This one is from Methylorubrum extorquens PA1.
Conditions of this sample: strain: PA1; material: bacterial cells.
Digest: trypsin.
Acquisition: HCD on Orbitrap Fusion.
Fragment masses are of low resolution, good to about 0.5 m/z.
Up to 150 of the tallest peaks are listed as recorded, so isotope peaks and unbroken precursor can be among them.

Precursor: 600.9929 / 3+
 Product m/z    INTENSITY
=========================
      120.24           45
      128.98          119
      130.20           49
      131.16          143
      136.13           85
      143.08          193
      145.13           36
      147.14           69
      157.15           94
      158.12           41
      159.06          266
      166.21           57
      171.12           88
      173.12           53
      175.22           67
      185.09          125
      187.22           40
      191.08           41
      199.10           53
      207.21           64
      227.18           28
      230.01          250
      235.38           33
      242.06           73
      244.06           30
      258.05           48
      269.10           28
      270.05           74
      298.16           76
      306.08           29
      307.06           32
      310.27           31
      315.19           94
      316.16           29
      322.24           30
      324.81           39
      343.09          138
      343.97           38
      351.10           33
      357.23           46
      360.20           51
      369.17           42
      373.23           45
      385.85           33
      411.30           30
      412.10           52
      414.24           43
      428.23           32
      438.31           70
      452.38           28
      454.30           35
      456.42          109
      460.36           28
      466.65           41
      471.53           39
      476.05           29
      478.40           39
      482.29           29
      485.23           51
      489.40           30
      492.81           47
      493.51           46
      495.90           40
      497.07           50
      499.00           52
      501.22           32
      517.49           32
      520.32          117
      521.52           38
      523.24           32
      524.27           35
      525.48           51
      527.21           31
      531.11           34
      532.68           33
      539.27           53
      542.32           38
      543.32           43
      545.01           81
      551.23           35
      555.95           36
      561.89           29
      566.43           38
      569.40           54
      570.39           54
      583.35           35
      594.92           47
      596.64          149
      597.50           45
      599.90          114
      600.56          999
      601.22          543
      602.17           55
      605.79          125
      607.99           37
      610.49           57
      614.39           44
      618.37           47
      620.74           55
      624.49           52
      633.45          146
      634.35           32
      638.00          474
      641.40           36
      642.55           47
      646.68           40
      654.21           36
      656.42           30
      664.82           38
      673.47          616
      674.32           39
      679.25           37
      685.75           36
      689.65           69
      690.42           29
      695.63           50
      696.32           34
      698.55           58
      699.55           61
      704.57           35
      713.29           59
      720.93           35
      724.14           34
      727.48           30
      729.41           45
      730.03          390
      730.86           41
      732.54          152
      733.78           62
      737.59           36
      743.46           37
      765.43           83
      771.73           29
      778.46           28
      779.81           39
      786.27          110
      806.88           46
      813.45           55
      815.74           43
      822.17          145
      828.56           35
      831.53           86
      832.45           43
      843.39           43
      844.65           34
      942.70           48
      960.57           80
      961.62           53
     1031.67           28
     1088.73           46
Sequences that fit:
  SAALLAGEGAEVVLC[Carbamidomethyl]GRK (confidence 99%)
Precursor error: +0.3 ppm; Intensity explained: 32%; Backbone bonds with an ion: 14 of 17; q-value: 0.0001; Observed mass: 1799.957 Da
Labelled peaks:
a2	131.16
y1	147.14
b2	159.06
b3	230.01
b4	343.09
y3	360.20
b5-H2O	438.31
b5	456.42
y4	520.32
y10²⁺	545.01
y5	633.45
y5 M+1	634.35
y12²⁺	638.00
y13²⁺	673.47
b8	713.29
y14²⁺	730.03
y6	732.54
y16²⁺	822.17
y7	831.53
y7 M+1	832.45
y8	960.57
y8 M+1	961.62
y9	1031.67
y10	1088.73